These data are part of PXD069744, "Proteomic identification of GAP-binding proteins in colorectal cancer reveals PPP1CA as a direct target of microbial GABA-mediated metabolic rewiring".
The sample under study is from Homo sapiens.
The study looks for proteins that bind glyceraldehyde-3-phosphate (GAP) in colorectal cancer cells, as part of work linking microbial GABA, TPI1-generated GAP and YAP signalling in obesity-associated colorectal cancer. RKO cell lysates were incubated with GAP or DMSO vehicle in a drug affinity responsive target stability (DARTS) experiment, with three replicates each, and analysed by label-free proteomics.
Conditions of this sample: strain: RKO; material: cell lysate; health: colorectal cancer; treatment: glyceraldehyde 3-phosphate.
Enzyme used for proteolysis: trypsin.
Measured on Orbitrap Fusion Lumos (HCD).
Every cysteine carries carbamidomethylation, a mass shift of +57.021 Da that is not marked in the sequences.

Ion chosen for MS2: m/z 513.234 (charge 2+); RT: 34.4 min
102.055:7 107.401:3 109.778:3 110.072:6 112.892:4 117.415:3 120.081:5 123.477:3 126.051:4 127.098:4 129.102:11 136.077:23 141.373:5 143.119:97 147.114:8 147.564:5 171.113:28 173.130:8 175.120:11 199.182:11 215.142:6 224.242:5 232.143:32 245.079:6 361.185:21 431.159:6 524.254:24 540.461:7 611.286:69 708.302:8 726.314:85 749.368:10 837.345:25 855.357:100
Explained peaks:
102.055 → imm. E
136.077 → imm. Y
143.119 → a2
171.113 → b2
175.120 → y1
232.143 → y2
245.079 → int(ED)
361.185 → y3
524.254 → y4
611.286 → y5
708.302 → y6-H2O
726.314 → y6
837.345 → y7-H2O
855.357 → y7
ID: GLEDSYEGR (prob. 0.99)
Mods: none
Chemical formula: C42H64N12O18
Backbone bonds with an ion: 7 of 8
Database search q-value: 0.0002
Source protein: Putative phospholipase B-like 2 (PLBD2, Q8NHP8)
Protein positions: 191-199
Taxon: Homo sapiens
Neutral mass: 1024.453 Da
Stretches of unproven order: G1-L2